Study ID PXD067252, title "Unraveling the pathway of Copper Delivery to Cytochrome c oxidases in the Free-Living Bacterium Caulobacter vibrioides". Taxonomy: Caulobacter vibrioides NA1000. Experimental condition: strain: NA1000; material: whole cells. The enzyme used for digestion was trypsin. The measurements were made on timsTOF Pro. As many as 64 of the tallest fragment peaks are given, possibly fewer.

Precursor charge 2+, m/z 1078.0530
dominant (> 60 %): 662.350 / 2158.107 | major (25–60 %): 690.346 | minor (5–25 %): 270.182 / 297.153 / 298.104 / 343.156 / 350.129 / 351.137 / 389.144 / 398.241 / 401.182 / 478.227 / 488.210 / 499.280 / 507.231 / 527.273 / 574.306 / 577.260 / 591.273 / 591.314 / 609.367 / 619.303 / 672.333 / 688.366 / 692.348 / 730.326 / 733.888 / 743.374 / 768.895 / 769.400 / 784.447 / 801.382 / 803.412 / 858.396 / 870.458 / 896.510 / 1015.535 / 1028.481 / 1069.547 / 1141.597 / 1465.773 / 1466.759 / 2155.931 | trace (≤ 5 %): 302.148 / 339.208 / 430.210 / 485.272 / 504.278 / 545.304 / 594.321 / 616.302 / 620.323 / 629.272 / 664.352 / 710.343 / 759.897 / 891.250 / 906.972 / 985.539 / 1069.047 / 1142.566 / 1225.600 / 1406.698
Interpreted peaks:
a7: 662.350
b7: 690.346
b6: 619.303
y8: 858.396
y10: 1028.481
b5-H2O: 488.210
y11: 1141.597
y15: 1465.773
y7: 801.382
b7-H2O: 672.333
precursor-NH3^2+: 1069.547
a6: 591.314
y6: 730.326
int APGA: 297.153
b8-H2O: 769.400
b4: 343.156
y16^2+: 768.895
y16-H2O^2+: 759.897
y18^2+: 906.972
precursor-H2O^2+: 1069.047
y5: 629.272
Matches: {"GEGVYLAPGAVLAVGATMEHGR": 0.90}
Modifications: none | Elemental formula: C94H151N27O29S | Calculated monoisotopic mass: 2154.0892 Da | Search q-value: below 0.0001 | Stretches of unproven order: G1-V4, Y5-L6, P8-V11, A13-V14, M18-R22